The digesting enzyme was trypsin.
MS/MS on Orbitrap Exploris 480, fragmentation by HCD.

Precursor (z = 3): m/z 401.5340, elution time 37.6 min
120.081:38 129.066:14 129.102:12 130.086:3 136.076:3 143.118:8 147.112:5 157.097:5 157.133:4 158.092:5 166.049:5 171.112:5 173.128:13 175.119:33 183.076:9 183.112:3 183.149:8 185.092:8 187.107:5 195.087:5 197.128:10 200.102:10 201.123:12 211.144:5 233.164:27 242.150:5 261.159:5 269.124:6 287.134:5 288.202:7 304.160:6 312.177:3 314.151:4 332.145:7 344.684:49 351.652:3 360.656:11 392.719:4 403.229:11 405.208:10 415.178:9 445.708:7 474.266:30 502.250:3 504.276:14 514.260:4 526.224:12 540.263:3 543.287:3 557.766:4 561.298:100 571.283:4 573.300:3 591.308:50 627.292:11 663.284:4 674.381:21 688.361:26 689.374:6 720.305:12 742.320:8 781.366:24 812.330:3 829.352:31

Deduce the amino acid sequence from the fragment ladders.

In neutral form, the 3+ precursor at m/z 401.5340 has a mass of 1201.580 Da.

y series, read from the C-terminus, beginning at water plus a proton (19.018):
y1 175.119: +156.101 = R
y2 312.177: +137.058 = H
y4 540.263: +228.086 = a gap that may be M + P, or N + N (this step gives no order)
y5 627.292: +87.029 = S
y6 742.320: +115.028 = D
y7 829.352: +87.032 = S
Mass difference, last y ion to MH+: 373.24 = a gap, not read here

Result: [gap 373.24]SDS[gap 228.086]HR, incomplete where a mass is shown.

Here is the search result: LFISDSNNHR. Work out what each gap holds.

373.24 = LFI (calculated 373.237)
228.086 = NN (calculated 228.086)
Its calculated mass is 1201.584 Da, and the precursor gives 1201.580.

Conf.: very strong
Labelled peaks: 120.081 -> immonium F, 158.092 -> y1-NH3, 175.119 -> y1, 233.164 -> a2, 261.159 -> b2, 312.177 -> y2, 314.151 -> y5^2, 415.178 -> y7^2, 540.263 -> y4, 627.292 -> y5, 742.320 -> y6, 812.330 -> y7-NH3, 829.352 -> y7